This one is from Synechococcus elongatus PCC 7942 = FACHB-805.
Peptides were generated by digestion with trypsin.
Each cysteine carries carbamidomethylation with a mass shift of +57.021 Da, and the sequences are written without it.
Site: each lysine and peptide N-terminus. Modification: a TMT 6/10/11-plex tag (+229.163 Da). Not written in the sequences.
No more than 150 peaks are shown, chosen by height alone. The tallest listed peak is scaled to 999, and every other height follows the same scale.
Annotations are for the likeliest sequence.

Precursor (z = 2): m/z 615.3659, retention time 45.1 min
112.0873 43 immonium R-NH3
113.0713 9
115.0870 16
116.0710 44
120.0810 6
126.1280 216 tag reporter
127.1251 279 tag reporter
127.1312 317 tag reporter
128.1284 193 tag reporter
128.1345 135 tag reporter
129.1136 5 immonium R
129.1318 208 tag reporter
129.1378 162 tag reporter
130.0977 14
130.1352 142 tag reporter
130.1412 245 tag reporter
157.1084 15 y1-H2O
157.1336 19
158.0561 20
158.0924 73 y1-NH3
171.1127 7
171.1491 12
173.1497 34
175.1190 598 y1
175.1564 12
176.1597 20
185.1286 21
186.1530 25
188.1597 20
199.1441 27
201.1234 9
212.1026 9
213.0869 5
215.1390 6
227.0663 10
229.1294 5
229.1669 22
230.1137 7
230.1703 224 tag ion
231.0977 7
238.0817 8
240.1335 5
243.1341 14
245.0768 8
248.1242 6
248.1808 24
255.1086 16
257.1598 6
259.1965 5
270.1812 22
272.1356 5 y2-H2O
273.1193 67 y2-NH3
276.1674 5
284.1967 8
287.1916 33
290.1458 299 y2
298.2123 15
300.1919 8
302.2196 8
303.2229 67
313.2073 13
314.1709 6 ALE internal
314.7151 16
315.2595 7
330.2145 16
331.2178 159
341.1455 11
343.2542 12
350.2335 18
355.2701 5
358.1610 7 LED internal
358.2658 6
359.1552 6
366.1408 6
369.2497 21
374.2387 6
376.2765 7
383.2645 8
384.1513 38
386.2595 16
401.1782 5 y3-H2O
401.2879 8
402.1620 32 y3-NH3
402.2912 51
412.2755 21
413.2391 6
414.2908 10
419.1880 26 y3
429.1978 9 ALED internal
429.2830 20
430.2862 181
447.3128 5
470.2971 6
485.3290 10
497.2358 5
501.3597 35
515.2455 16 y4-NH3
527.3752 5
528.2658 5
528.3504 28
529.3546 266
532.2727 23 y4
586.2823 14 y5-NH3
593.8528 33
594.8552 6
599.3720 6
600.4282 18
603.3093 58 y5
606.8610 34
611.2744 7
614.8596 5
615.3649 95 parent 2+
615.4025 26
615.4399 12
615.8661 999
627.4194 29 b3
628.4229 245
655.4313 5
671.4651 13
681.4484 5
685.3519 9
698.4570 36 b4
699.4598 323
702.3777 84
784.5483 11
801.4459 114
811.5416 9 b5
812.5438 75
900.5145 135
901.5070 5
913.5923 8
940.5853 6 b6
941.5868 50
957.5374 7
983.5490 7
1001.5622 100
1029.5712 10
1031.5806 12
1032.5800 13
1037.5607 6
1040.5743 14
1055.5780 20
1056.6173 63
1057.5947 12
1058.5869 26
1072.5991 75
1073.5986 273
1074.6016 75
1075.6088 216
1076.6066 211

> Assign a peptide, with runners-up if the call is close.
QLRALEDR, almost certain

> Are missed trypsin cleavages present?
The sequence shows 1: after R3.